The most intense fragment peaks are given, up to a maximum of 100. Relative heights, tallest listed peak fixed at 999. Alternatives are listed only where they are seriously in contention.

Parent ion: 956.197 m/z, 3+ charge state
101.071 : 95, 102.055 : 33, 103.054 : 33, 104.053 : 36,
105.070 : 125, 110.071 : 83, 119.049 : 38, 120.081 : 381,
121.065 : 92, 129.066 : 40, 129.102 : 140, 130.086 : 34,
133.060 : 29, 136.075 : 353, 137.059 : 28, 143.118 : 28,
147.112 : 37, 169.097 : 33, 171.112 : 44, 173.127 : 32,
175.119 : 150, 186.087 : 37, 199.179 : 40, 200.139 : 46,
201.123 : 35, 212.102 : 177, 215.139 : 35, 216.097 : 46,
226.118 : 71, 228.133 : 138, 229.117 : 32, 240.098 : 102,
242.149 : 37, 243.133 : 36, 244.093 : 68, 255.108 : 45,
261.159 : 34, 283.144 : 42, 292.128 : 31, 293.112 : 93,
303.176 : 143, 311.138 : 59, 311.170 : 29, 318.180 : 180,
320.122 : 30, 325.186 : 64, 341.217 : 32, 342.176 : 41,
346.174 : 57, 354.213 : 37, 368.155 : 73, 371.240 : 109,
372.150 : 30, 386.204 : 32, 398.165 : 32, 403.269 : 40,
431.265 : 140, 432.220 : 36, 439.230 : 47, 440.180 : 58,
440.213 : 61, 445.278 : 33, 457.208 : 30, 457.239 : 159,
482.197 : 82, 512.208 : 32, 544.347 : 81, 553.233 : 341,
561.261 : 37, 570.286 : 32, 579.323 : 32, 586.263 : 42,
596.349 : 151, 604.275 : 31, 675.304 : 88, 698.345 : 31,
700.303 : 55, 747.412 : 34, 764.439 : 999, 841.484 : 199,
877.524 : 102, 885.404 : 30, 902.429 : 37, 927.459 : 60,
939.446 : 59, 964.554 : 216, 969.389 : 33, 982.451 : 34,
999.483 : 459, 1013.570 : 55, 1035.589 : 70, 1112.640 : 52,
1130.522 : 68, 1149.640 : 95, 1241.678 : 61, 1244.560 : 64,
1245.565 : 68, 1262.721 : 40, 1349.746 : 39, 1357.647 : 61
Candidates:
1. AVFLLQNNLVELYSLNASLPAPQPVR - 99%
Molecular formula: C132H212N34O37 | Share of listed intensity explained: 51% | Bond coverage: 17 of 25 | Protein: WD repeat-containing protein 3 (Wdr3, Q8BHB4) | Observed mass: 2865.569 Da | Stretches of unproven order: A1-V2, Q6-L9, L12-Y13, P20-A21, P22-Q23, P24-V25
Fragment annotation:
764.44 → y7
120.08 → immonium F
136.08 → immonium Y
964.55 → y9
318.18 → b3
596.35 → y5
175.12 → y1
431.27 → b4
228.13 → int(NL)
371.24 → y3
877.52 → y8
1149.64 → y11
101.07 → immonium Q
544.35 → b5
226.12 → int(PQ)
1035.59 → y10
325.19 → int(QPV)
1241.68 → b11
1013.57 → b9
1112.64 → b10
200.14 → int(NL-CO)
171.11 → b2
342.18 → int(NNL)
1262.72 → y12
403.27 → a4
1349.75 → y13
242.15 → int(LQ)
354.21 → y3-NH3
186.09 → int(NA)
243.13 → int(EL)
201.12 → int(SL)
215.14 → int(EL-CO)
261.16 → int(FL)
747.41 → y7-NH3
102.06 → immonium E
169.10 → int(PA)
386.20 → int(SLNA)
579.32 → y5-NH3
173.13 → int(SL-CO)
229.12 → int(VE)
143.12 → a2

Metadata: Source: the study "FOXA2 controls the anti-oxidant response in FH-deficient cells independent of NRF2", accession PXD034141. The analysed material came from Mus musculus. Conditions of this sample: strain: Fh1-/- clone 1 cell line; material: cells; genotype: Fh1 knockout; time: 48 hours culture; extract: RIME immunoprecipitation, on-bead tryptic digest. Protease used: trypsin. Fragmentation was carried out by HCD, with Q Exactive HF as the instrument.